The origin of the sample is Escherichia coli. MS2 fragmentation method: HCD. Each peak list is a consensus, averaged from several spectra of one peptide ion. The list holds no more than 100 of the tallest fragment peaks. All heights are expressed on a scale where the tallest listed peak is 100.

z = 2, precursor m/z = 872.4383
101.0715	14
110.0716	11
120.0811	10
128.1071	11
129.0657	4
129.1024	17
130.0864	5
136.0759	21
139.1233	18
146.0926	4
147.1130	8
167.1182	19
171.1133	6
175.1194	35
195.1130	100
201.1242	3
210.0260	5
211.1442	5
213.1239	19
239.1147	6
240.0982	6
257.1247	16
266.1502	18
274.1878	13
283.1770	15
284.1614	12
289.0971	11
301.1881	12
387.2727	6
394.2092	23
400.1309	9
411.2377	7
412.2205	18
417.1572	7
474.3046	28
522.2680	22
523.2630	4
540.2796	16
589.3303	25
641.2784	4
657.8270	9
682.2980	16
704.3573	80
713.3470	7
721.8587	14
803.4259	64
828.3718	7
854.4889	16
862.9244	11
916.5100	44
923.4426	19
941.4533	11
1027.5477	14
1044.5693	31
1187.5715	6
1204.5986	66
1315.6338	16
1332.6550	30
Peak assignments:
  101.0715 imm(Q)
  128.1071 a1
  129.0657 internal GA
  175.1194 y1
  195.1130 b2-18
  201.1242 internal SL
  213.1239 b2
  257.1247 internal QQ
  266.1502 b3-18
  274.1878 y2
  284.1614 b3
  289.0971 internal QC[Carbamidomethyl]
  387.2727 y3
  394.2092 b4-18
  412.2205 b4
  417.1572 internal QQC[Carbamidomethyl]
  474.3046 y4
  522.2680 b5-18
  523.2630 b5-18 M+1
  540.2796 b5
  589.3303 y5
  657.8270 y11-18(2+)
  682.2980 b6-18
  704.3573 y6
  721.8587 y12-18(2+)
  803.4259 y7
  828.3718 b7
  916.5100 y8
  923.4426 b8-18
  941.4533 b8
  1027.5477 y9-17
  1044.5693 y9
  1187.5715 y10-17
  1204.5986 y10
  1315.6338 y11-17
  1332.6550 y11
Proposed peptide: [Acetyl]-LGAQQC[Carbamidomethyl]QLVDDSLVR
Assignment confidence: 0.99
Modified residues: acetylation on the N-terminus and carbamidomethylation on C6; Calculated mass: 1742.8621 Da; Backbone bonds with an ion: 13 of 14; Protein match: CTP synthase (pyrG, P0A7E5); Protein positions: 441-455; Residues whose order the peaks leave open: L1-G2